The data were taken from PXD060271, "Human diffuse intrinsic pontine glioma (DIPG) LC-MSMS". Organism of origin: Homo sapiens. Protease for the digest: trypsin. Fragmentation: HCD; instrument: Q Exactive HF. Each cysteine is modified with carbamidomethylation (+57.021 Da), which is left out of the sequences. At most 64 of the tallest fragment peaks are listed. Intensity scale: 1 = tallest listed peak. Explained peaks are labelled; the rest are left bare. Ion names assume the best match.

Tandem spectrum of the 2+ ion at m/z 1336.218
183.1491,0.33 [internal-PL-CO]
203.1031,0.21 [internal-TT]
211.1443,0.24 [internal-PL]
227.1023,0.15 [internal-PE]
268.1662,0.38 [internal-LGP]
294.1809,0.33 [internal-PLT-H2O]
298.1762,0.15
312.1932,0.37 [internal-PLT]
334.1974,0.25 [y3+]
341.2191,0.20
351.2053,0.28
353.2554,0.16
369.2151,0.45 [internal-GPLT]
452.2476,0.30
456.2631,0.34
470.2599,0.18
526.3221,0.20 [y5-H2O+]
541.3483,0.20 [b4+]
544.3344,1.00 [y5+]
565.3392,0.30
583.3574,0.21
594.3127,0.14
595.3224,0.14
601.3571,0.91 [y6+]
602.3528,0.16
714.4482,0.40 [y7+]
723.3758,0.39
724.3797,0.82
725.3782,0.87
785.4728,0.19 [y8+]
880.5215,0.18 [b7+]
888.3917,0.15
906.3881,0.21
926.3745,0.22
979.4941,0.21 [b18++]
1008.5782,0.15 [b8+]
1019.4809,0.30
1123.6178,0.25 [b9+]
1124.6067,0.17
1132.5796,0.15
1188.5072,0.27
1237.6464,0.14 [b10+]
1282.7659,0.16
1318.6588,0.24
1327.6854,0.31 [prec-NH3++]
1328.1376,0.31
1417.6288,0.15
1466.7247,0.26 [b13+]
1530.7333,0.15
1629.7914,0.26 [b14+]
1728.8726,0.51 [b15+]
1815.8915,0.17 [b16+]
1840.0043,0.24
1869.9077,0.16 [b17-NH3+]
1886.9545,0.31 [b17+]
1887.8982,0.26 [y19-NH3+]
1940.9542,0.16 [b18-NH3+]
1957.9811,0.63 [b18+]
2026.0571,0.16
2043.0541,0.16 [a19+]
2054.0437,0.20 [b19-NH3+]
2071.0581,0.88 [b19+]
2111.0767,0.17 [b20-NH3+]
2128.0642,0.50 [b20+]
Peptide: LKLWPELQDNGGDYVSAALGPLTTL
Probability: 0.90
Modified residues: none; Elemental formula: C122H191N29O38; Intensity explained: 60%; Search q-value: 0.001; From protein: Nucleolar protein 6 (NOL6, Q9H6R4); Species: Homo sapiens; Residues whose order the peaks leave open: L1-W4, P5-L7, G11-D13, P21-L22, T23-L25